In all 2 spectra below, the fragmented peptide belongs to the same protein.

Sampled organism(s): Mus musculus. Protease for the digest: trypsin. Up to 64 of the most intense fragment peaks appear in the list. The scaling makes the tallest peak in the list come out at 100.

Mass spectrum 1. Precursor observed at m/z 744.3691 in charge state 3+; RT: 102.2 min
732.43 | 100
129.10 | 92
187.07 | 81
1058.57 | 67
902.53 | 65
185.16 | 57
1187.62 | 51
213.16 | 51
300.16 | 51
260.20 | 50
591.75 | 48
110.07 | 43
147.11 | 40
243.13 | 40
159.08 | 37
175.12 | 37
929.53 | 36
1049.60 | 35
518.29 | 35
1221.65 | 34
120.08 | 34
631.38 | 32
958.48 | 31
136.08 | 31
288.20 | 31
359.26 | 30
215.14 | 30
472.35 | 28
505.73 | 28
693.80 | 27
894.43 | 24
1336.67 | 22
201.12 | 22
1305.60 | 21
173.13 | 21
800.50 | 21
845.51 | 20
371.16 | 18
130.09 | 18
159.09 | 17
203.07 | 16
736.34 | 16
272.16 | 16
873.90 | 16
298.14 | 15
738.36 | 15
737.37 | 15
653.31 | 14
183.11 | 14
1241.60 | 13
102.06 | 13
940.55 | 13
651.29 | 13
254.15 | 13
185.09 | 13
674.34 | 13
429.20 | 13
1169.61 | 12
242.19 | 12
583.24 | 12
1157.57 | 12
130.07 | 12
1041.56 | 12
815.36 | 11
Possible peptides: {"N(deam)SLKEANHDGDFGITLTELR": 0.95}
Fragment ions:
732.43 | 100 y6
129.10 | 92 ?
187.07 | 81 ?
1058.57 | 67 ?
902.53 | 65 y8
185.16 | 57 ?
1187.62 | 51 ?
213.16 | 51 ?
300.16 | 51 ?
260.20 | 50 ?
591.75 | 48 b11++
110.07 | 43 H immonium
147.11 | 40 ?
243.13 | 40 ?
159.08 | 37 ?
175.12 | 37 y1
929.53 | 36 ?
1049.60 | 35 y9
518.29 | 35 y4
1221.65 | 34 y11
120.08 | 34 F immonium
631.38 | 32 y5
958.48 | 31 y17++
136.08 | 31 ?
288.20 | 31 y2
359.26 | 30 ?
215.14 | 30 ?
472.35 | 28 ?
505.73 | 28 b9++
693.80 | 27 b13++
894.43 | 24 y16++
1336.67 | 22 y12
201.12 | 22 ?
1305.60 | 21 ?
173.13 | 21 ?
800.50 | 21 ?
845.51 | 20 y7
371.16 | 18 ?
130.09 | 18 ?
159.09 | 17 ?
203.07 | 16 b2
736.34 | 16 ?
272.16 | 16 internal GIT
873.90 | 16 ?
298.14 | 15 b3-H2O
738.36 | 15 precursor-H2O+++
737.37 | 15 y13++
653.31 | 14 ?
183.11 | 14 ?
1241.60 | 13 ?
102.06 | 13 E immonium
940.55 | 13 ?
651.29 | 13 ?
254.15 | 13 internal GIT-H2O
185.09 | 13 ?
674.34 | 13 ?
429.20 | 13 ?
1169.61 | 12 ?
242.19 | 12 ?
583.24 | 12 b11-NH3++
1157.57 | 12 ?
130.07 | 12 ?
1041.56 | 12 ?
815.36 | 11 ?

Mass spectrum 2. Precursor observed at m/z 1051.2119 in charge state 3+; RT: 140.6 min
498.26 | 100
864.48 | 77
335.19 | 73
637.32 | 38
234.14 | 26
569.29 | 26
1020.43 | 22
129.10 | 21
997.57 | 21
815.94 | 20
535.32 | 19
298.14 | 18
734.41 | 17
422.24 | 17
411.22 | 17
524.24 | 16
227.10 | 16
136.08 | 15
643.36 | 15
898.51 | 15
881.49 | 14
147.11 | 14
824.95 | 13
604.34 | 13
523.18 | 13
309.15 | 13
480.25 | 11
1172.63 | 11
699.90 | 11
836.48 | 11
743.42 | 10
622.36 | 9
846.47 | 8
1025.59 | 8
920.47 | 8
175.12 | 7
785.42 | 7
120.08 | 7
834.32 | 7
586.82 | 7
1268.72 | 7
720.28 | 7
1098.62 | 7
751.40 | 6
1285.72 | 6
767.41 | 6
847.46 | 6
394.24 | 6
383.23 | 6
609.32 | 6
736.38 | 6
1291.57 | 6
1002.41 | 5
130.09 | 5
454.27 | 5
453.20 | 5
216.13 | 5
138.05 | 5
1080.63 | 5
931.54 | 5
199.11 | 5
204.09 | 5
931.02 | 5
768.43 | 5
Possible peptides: {"KVPEPEAIPPNILSYLVTGISVNC(triox)AYTSK": 0.90}
Fragment ions:
498.26 | 100 y4
864.48 | 77 b8
335.19 | 73 y3
637.32 | 38 internal PEPEAI
234.14 | 26 y2
569.29 | 26 y5
1020.43 | 22 y9
129.10 | 21 y1-H2O
997.57 | 21 ?
815.94 | 20 b15-H2O++
535.32 | 19 internal PPNIL
298.14 | 18 internal PEA
734.41 | 17 b14-H2O++
422.24 | 17 internal IPPN
411.22 | 17 internal PEAI
524.24 | 16 internal PEPEA
227.10 | 16 internal PE
136.08 | 15 Y immonium
643.36 | 15 b12++
898.51 | 15 ?
881.49 | 14 b16++
147.11 | 14 y1
824.95 | 13 b15++
604.34 | 13 ?
523.18 | 13 ?
309.15 | 13 internal PPN
480.25 | 11 y4-H2O
1172.63 | 11 b11
699.90 | 11 b13++
836.48 | 11 a8
743.42 | 10 b14++
622.36 | 9 internal PPNILS
846.47 | 8 b8-H2O
1025.59 | 8 ?
920.47 | 8 ?
175.12 | 7 ?
785.42 | 7 ?
120.08 | 7 ?
834.32 | 7 y7
586.82 | 7 b11++
1268.72 | 7 ?
720.28 | 7 y6
1098.62 | 7 ?
751.40 | 6 b7
1285.72 | 6 b12
767.41 | 6 ?
847.46 | 6 b8-NH3
394.24 | 6 ?
383.23 | 6 ?
609.32 | 6 ?
736.38 | 6 ?
1291.57 | 6 y12
1002.41 | 5 ?
130.09 | 5 y1-NH3
454.27 | 5 b4
453.20 | 5 internal PEPE
216.13 | 5 y2-H2O
138.05 | 5 ?
1080.63 | 5 ?
931.54 | 5 ?
199.11 | 5 internal PE-CO
204.09 | 5 ?
931.02 | 5 b17++
768.43 | 5 ?

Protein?
Plasma membrane calcium-transporting ATPase 1 (Atp2b1, G5E829).

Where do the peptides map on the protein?
NSLKEANHDGDFGITLTELR (16-35), KVPEPEAIPPNILSYLVTGISVNCAYTSK (499-527).

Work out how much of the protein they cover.
49 out of 1220 residues (4%).